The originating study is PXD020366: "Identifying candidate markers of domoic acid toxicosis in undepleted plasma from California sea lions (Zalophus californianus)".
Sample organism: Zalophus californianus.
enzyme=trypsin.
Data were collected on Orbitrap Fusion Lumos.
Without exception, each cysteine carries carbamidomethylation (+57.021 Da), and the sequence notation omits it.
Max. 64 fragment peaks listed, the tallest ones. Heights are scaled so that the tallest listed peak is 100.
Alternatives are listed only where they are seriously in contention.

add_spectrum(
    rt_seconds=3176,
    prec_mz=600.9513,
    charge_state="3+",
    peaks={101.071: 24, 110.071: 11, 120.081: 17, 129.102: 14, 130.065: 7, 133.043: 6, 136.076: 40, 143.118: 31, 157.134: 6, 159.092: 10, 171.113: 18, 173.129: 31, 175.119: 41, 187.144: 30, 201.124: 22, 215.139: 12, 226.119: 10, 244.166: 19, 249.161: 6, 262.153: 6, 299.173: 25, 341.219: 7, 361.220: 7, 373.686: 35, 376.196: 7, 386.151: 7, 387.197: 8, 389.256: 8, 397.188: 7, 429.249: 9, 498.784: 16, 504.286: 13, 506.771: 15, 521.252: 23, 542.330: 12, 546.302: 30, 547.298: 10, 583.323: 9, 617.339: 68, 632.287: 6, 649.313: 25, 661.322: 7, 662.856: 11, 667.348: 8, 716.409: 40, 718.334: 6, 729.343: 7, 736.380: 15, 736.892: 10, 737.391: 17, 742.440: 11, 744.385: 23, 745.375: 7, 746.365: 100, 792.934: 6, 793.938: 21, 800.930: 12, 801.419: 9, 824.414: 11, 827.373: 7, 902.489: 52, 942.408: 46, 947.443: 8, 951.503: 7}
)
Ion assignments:
y1	175.12
y2	262.15
y3	361.22
y4	521.25
y5	649.31
y6	746.37
y6 2+	373.69
b3	389.26
b4	504.29
b5	667.35
b6	827.37
b7	942.41
y5-NH3	632.29
y6-NH3	729.34
int(PQC)	386.15
Q immonium	101.07
F immonium	120.08
C(cam) immonium	133.04
Y immonium	136.08
Interpretation: KLFDYCDIPQCVSR
Est. probability: 0.99
Calculated mass: 1799.8335 Da | Matched intensity: 37% | Cleavages seen: 11 of 13 | From protein: Plasminogen (PLG, A0A6J2DWR4) | Protein positions: 552-565 | Precursor neutral mass: 1799.832 Da